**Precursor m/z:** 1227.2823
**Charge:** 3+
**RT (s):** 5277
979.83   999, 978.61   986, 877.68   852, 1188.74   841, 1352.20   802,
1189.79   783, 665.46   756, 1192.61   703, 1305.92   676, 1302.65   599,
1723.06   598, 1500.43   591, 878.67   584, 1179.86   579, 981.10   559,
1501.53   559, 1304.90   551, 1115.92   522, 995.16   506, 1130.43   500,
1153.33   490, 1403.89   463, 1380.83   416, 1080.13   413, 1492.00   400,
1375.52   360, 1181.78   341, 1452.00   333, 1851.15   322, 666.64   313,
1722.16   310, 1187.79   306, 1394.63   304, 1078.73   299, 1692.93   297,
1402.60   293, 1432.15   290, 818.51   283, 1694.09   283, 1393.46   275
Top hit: HSSLNAAHNTVTFAAGLHEC[Propionamide]GSVVQVTPDTLIYR - 35% / another sequence or form - 65%
Neutral mass: 3678.825 Da
Fragment assignments: 665.46 y5 | 666.64 y5 13C | 818.51 b8 | 877.68 y7 | 878.67 y7 13C | 978.61 y8 | 1179.86 b23-18^2 | 1181.78 y33^3 | 1188.74 b23^2 | 1304.90 y11 | 1380.83 b13 | 1393.46 b27-18^2 | 1402.60 b27^2 | 1403.89 y12 | 1432.15 y26^2 | 1500.43 y27^2 | 1692.93 b17 | 1694.09 b17 13C | 1722.16 y15 | 1851.15 y16

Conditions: Organism(s): Gallus gallus. Sample details: strain: Lohmann Tradition laying hens; material: egg vitelline membrane; time: 0 days (freshly laid); treatment: none (freshly laid). The protease here was trypsin. The data come from LTQ Orbitrap Velos. Fragment masses are of low resolution, good to about 0.5 m/z.